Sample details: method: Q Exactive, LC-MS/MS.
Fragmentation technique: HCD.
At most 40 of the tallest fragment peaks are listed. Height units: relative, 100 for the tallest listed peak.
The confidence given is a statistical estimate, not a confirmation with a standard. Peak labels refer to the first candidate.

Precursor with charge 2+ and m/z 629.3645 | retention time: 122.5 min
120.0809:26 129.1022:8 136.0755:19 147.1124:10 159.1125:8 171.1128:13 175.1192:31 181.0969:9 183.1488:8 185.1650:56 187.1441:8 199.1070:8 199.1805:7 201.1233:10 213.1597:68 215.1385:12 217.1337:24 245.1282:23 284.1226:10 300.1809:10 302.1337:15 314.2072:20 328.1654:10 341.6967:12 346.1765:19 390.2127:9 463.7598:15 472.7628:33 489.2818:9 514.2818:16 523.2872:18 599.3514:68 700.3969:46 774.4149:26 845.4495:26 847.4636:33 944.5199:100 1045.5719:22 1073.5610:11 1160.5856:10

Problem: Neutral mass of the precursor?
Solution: That works out to 1256.714 Da: (m/z − 1.00728) × 2.

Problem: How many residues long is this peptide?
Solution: Length: 11 residues.

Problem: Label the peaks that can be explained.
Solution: [(120.0809, "imm F"), (171.1128, "int TP-CO"), (175.1192, "y1"), (181.0969, "int TP-H2O"), (185.1650, "a2"), (187.1441, "int LT-CO"), (199.1070, "int TP"), (213.1597, "b2"), (215.1385, "int LT"), (217.1337, "int PF-CO"), (245.1282, "int PF"), (300.1809, "y5++"), (314.2072, "b3"), (328.1654, "int TPF-H2O"), (341.6967, "y6-H2O++"), (346.1765, "int TPF"), (463.7598, "y8-H2O++"), (472.7628, "y8++"), (514.2818, "y9-H2O++"), (523.2872, "y9++"), (599.3514, "y5"), (700.3969, "y6"), (847.4636, "y7"), (944.5199, "y8"), (1045.5719, "y9")]

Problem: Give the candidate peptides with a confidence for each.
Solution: VLTPFTPVIDR
ID confidence: 99%

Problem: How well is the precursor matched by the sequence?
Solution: Against the calculated m/z of 629.3637, the error is +1.3 ppm.